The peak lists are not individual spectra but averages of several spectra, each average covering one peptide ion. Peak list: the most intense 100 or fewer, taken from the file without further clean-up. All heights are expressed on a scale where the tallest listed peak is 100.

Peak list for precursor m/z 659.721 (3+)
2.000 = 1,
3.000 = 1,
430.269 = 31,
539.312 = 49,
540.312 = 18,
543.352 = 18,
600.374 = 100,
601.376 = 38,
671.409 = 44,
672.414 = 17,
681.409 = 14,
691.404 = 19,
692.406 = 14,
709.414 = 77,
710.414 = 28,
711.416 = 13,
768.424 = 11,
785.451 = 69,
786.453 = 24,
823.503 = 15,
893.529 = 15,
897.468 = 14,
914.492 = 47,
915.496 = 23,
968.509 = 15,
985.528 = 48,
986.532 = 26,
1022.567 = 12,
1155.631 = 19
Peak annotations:
m/z 430.269: y4
m/z 543.352: y5
m/z 600.374: y6
m/z 671.409: y7
m/z 785.451: y8
m/z 914.492: y9
m/z 985.528: y10
m/z 1155.631: y12
m/z 539.312: b6
m/z 709.414: b8
m/z 768.424: y8-NH3
m/z 897.468: y9-NH3
m/z 968.509: y10-NH3
m/z 691.404: b8-H2O
m/z 681.409: a8
m/z 540.312: b6 M+1
m/z 601.376: y6 M+1
m/z 672.414: y7 M+1
m/z 692.406: b8-H2O M+1
m/z 710.414: b8 M+1
m/z 711.416: b8 M+2
m/z 786.453: y8 M+1
m/z 915.496: y9 M+1
m/z 986.532: y10 M+1
Match: GIPVATVAIGIAENAGLLAAR, probability 0.99
Modifications: none
Molecular formula: C88H153N25O26
Calculated monoisotopic mass: 1976.1419 Da
Bond coverage: 10 of 20
Stretches of unproven order: G1-T6, V7-A8, G10-I11, L18-R21

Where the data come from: Sample origin: Zea mays. Ion dissociation was performed by CID.